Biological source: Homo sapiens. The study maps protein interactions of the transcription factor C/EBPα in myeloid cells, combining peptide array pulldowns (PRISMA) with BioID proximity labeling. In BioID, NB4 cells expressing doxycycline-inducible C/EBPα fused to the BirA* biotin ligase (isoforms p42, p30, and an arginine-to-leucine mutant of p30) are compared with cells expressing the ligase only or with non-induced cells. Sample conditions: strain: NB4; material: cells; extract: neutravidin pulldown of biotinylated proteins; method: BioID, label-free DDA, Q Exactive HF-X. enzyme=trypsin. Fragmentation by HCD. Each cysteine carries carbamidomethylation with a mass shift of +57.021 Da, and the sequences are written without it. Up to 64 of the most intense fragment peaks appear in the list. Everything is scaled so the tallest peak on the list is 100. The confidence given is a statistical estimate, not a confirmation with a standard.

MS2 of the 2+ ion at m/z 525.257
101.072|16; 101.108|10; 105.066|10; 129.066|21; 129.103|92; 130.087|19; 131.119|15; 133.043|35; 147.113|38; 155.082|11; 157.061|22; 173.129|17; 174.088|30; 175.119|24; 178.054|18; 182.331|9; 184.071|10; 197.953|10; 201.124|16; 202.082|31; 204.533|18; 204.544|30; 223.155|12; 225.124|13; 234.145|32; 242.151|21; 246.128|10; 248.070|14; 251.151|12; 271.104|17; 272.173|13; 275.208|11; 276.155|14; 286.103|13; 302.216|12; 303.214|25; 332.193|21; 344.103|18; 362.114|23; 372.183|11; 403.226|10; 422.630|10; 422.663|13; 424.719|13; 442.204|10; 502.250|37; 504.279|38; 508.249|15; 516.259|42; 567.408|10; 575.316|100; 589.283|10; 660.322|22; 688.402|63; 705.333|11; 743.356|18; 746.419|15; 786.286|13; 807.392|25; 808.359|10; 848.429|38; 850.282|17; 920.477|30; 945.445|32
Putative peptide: NSCLATANAK
Match confidence: high
Calculated monoisotopic mass: 1048.4971 Da
Intensity explained: 43%
Cleavages seen: 7 of 9
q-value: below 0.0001
Source protein: Zinc finger protein 318 (ZNF318, Q5VUA4)
Location: 1557-1566
Stretches of unproven order: N1-S2, N8-A9
Matched peaks: y6 at 575.316, y1-H2O at 129.103, y7 at 688.402, y8 at 848.429, y1 at 147.113, y5 at 504.279, immonium C(cam) at 133.043, b2 at 202.082, a2 at 174.088, b3 at 362.114, y3 at 332.193, y1-NH3 at 130.087, b3-H2O at 344.103, y2-NH3 at 201.124, y8++ at 424.719, y4 at 403.226, immonium K at 101.108, b2-H2O at 184.071